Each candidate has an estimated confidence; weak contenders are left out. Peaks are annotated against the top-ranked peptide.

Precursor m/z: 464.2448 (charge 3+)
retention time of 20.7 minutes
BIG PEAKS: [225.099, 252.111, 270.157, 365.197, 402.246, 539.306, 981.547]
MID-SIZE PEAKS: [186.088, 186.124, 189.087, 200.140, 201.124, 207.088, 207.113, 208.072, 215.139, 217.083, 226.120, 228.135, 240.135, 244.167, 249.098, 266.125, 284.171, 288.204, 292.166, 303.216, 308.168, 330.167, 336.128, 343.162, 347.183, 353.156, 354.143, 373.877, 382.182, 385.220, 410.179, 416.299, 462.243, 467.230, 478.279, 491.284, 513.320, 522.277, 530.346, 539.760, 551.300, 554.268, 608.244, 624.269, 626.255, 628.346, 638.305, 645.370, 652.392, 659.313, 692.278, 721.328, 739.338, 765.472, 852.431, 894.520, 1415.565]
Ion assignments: 288.204: y2 | 402.246: y3 | 539.306: y4 | 270.157: y4²⁺ | 652.392: y5 | 765.472: y6 | 894.520: y7 | 981.547: y8 | 491.284: y8²⁺ | 186.088: b3 | 410.179: b5 | 626.255: b7 | 739.338: b8 | 852.431: b9 | 385.220: y3-NH3 | 522.277: y4-NH3 | 551.300: y9-NH3²⁺ | 608.244: b7-H2O | 721.328: b8-H2O | 382.182: a5 | 189.087: int. SE-CO | 200.140: int. NL-CO | 207.088: int. SH-H2O | 217.083: int. SE | 225.099: int. SH | 228.135: int. NL | 252.111: int. HN | 330.167: int. SEL | 336.128: int. HSE-H2O | 353.156: int. GASH | 354.143: int. HSE | 365.197: int. IHN | 467.230: int. HSEL | 478.279: int. LIHN
Sequences that fit:
#1 GGASHSELIHNLR | 0.99
Elemental formula: C58H95N21O19
Theoretical neutral mass: 1389.7113 Da
Bond coverage: 8 of 12
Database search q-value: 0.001
Source protein: Protein-L-isoaspartate(D-aspartate) O-methyltransferase (PCMT1, P22061)
Residues: 6-18
Taxon: Homo sapiens
Termini: one end was not made by the enzyme
Order not shown by the fragments: G1-A3, S4-H5, L12-R13

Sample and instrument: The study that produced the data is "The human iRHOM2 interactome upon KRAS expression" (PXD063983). The biological source of the sample is Homo sapiens. Recorded for this sample: material: cells (anti-HA immunoprecipitate); genotype: HA-iRhom2 wild type; treatment: GFP control; medium: DMEM high glucose with 10% FBS; extract: anti-HA pull-down, on-bead tryptic digest. Proteolysis was carried out with trypsin. Data were collected with HCD fragmentation on Q Exactive.